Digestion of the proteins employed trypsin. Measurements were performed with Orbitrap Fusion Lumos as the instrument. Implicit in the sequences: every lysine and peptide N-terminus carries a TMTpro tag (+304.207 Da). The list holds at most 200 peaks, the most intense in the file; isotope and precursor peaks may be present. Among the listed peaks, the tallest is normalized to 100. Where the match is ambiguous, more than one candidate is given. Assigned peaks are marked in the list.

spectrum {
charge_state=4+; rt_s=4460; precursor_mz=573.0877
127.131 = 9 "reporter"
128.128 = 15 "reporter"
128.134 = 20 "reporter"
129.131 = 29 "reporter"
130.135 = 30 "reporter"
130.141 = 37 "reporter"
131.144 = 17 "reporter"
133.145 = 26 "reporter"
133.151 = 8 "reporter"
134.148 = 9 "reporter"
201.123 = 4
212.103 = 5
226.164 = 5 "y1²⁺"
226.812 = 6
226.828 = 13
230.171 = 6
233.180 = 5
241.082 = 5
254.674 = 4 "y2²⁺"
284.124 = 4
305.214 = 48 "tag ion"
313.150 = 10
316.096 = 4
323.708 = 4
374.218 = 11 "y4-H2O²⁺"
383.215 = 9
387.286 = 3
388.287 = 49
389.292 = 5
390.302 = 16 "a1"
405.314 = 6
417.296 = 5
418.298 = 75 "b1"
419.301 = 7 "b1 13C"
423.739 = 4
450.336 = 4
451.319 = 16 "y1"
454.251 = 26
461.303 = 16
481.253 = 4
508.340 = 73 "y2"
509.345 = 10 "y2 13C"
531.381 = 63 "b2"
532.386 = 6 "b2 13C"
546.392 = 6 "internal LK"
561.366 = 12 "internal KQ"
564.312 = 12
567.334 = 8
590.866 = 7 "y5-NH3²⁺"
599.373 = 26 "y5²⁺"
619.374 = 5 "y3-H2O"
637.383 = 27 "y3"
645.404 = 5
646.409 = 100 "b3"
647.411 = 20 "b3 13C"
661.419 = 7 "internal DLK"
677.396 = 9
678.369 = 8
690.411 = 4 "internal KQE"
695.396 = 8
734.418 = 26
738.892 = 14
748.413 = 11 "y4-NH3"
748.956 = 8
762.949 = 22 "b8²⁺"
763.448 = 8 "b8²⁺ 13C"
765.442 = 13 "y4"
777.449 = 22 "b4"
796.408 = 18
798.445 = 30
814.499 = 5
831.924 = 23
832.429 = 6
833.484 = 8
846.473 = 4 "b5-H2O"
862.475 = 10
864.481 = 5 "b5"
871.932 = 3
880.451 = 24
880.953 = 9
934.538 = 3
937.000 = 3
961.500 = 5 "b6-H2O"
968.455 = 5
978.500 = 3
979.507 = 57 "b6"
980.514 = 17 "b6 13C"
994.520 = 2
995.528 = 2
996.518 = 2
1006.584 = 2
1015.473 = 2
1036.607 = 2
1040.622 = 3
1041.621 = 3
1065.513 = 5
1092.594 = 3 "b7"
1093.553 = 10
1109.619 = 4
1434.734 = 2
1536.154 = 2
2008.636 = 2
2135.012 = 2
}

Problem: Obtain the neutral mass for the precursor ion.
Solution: The neutral mass is 2288.322 Da, from (m/z − 1.00728) × 4.

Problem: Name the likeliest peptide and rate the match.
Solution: ILDMSDLKQEGK - high

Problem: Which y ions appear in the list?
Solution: y1, y2, y3, y4 and y5.

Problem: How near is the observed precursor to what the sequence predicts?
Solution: Against the calculated m/z of 573.0881, the error is -0.6 ppm.